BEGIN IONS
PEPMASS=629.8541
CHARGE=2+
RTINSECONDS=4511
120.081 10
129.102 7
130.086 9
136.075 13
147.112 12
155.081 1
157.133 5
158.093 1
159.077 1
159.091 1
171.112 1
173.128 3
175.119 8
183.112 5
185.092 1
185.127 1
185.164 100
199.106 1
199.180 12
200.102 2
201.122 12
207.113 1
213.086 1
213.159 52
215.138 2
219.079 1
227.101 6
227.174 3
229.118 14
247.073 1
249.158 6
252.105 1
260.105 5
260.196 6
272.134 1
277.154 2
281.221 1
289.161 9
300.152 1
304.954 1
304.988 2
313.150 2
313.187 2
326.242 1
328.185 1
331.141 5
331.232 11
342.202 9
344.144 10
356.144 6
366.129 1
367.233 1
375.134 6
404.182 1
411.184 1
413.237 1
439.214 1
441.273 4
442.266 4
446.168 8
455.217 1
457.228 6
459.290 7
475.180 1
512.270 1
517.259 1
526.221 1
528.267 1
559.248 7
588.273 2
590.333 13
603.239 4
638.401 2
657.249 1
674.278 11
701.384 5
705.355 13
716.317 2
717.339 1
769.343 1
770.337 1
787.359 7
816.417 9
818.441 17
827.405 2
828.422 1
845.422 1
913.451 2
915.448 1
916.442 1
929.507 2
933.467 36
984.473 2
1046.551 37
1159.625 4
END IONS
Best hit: VLLDLDMQAIK
Reliability: confident
Calculated mass: 1257.7003 Da
Share of listed intensity explained: 73%
Backbone bonds with an ion: 10 of 10
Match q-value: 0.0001
Protein match: Cholesterol transporter ABCA5 (Abca5, Q8K448)
Taxon: Mus musculus
Observed mass: 1257.694 Da
Order taken from the database: none
Peak annotations: [(129.102, "y1-H2O"), (130.086, "y1-NH3"), (147.112, "y1"), (157.133, "internal AI-CO"), (185.127, "internal AI"), (185.164, "a2"), (199.180, "internal LL-CO"), (200.102, "internal QA"), (201.122, "internal LD-CO"), (213.159, "b2"), (219.079, "internal DM-CO"), (227.174, "internal LL"), (229.118, "internal LD"), (247.073, "internal DM"), (260.105, "internal MQ"), (260.196, "y2"), (313.187, "internal QAI"), (326.242, "b3"), (331.141, "internal MQA"), (331.232, "y3"), (342.202, "internal LLD"), (344.144, "internal DLD"), (375.134, "internal DMQ"), (441.273, "b4"), (442.266, "y4-NH3"), (446.168, "internal DMQA"), (457.228, "internal LDLD"), (459.290, "y4"), (475.180, "internal DLDM"), (590.333, "y5"), (705.355, "y6"), (818.441, "y7"), (916.442, "y8-NH3"), (933.467, "y8"), (1046.551, "y9"), (1159.625, "y10")]

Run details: The sample was prepared from Mus musculus. Protease used: trypsin. Mass spectrometer: Q Exactive HF. Fragmentation method: HCD.